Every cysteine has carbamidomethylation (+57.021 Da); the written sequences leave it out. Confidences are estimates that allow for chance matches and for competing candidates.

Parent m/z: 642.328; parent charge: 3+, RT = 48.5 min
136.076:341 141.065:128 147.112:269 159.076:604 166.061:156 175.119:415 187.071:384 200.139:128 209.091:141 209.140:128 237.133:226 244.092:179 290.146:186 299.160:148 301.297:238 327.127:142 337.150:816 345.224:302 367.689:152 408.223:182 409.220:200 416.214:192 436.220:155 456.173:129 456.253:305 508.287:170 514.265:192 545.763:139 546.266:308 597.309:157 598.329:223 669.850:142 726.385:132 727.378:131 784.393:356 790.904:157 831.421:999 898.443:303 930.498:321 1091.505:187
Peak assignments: 175.119 is y1 +R | 345.224 is y3 +GL | 597.309 is y5 +HD | 299.160 is y5(2+) | 367.689 is y6(2+) +H | 831.421 is y7 +P | 416.214 is y7(2+) | 930.498 is y8 +V | 669.850 is y12(2+) | 187.071 is b2 +DA | 244.092 is b3 +G | 327.127 is b4-18 | 456.173 is b5-18 | 159.076 is a2 | 409.220 is internal LTGH
Hits: {"DAGTELTGHLVPHHDGLR": "firm, 99%"}
Elemental formula: C82H129N27O27 | Monoisotopic mass: 1923.9551 Da | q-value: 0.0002 | Source protein: Cadherin EGF LAG seven-pass G-type receptor 2 (CELSR2, Q9HCU4) | Taxon: Homo sapiens | Order taken from the database: D1-A2, T4-L6, T7-L10, H14-D15, G16-L17

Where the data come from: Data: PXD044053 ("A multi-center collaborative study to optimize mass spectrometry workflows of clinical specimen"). The sample comes from Homo sapiens. The protein sample was treated with trypsin for digestion. Dissociation method: HCD.